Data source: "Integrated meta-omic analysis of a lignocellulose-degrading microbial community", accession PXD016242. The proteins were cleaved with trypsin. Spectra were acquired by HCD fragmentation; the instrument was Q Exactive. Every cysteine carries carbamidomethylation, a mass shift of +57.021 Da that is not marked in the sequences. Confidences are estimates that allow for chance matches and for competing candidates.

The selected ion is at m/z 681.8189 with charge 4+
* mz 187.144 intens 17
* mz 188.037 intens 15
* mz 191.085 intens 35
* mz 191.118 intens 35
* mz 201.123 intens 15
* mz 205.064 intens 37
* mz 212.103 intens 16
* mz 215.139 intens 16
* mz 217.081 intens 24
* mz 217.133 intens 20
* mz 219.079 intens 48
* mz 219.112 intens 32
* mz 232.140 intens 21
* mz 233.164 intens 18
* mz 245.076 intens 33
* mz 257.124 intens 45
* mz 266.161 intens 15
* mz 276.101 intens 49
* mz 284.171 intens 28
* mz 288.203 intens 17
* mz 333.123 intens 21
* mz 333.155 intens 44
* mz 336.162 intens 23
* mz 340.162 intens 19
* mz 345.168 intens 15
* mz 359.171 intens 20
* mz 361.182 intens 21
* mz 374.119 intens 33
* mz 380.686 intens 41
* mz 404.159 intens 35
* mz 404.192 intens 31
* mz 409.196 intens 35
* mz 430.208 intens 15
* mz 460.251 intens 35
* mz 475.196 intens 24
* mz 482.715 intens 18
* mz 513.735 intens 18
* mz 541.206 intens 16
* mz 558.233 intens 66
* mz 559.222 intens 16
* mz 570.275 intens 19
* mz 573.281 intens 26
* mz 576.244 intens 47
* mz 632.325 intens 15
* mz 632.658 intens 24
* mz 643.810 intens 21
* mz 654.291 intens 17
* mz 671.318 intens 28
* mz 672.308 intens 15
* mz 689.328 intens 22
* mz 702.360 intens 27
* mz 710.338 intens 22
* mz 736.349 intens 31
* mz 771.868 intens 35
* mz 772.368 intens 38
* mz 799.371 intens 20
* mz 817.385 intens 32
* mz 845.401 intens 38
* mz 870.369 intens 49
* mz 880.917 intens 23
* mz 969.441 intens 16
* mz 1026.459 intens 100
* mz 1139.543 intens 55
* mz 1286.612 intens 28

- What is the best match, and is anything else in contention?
  M[Oxidation]ANAATIAGM[Oxidation]AFANAFLGVCHSMAHK
Confidence in the match: 0.99

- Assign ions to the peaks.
  1026.459: y9 | 558.233: b6-H2O | 1139.543: y10 | 276.101: internal-AGM[Oxidation] | 870.369: y7 | 219.079: b2 | 576.244: b6 | 257.124: internal-ANA | 333.155: internal-FAN | 845.401: y15^2 | 772.368: y14^2 13C | 205.064: internal-GM[Oxidation] | 191.085: a2 | 404.159: b4 | 191.118: internal-AF-CO | 771.868: y14^2 | 219.112: internal-AF | 817.385: b9 | 736.349: y13^2 | 404.192: internal-AFAN | 1286.612: y11 | 284.171: y2 | 671.318: b7-H2O | 573.281: y5 | 475.196: b5 | 880.917: y16^2 | 710.338: y6 | 689.328: b7 | 333.123: b3 | 643.810: y11^2 | 799.371: b9-H2O | 340.162: b4-CH4SO | 570.275: y10^2 | 513.735: y9^2 | 187.144: internal-TI-CO | 215.139: internal-TI | 969.441: y8 | 559.222: b6-NH3 | 430.208: internal-LGVC | 266.161: y2-H2O | 672.308: b7-NH3

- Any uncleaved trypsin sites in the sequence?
  There are none.